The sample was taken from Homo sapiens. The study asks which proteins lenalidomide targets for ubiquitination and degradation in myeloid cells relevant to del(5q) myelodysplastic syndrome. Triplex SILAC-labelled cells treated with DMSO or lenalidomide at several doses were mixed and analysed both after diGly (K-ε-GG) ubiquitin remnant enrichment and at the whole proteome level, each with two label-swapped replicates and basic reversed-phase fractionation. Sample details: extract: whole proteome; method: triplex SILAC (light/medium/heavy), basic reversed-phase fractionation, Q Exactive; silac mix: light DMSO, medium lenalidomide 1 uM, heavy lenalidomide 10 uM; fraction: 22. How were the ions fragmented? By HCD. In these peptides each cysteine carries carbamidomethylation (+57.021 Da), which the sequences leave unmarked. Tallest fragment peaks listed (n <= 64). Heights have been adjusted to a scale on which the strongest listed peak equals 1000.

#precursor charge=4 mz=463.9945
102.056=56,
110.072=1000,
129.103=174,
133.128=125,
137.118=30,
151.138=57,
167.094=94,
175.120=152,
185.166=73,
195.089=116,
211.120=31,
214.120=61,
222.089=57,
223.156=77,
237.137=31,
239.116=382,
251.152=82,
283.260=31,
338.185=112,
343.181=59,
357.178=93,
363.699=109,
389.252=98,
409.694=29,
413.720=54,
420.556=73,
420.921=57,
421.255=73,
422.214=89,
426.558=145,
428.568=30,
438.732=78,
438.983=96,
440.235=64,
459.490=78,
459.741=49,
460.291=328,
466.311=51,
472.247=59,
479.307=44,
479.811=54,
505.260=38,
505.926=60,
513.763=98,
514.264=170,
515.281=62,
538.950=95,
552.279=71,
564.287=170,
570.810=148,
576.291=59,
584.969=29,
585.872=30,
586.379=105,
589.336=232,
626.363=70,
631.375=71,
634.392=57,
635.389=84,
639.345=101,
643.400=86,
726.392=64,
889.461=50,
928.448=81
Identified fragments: 175.120 [y1 +R], 389.252 [y3 +TL], 460.291 [y4 +A], 589.336 [y5 +E], 726.392 [y6 +H], 363.699 [y6(2+)], 928.448 [y8 +SD], 514.264 [y9(2+) +V], 343.181 [y9(3+)], 570.810 [y10(2+) +L], 639.345 [y11(2+) +H], 426.558 [y11(3+)], 472.247 [y12(3+) +H], 505.926 [y13(3+) +T], 538.950 [y14(3+) +V], 438.732 [y15(4+) +H], 239.116 [b2 +TH], 338.185 [b3 +V], 576.291 [b5 +TH], 357.178 [b6(2+) +H], 413.720 [b7(2+) +L], 564.287 [b10(2+) +VSD], 422.214 [b11(3+) +H], 505.260 [y9-H2O(2+)], 211.120 [a2], 459.490 [precursor-H2O(4+)], 459.741 [precursor-NH3(4+)], 223.156 [HL-CO internal], 237.137 [HV internal], 251.152 [HL internal], 102.056 [E immonium], 110.072 [H immonium], 438.983 [y15(4+) iso1]
Peptide: THVTHHLVSDHEATLR, 99%
Error: +8.0 ppm
Share of listed intensity explained: 68%
Backbone bonds with an ion: 13 of 15
Order not fixed by the main ion series: S9-D10, T14-L15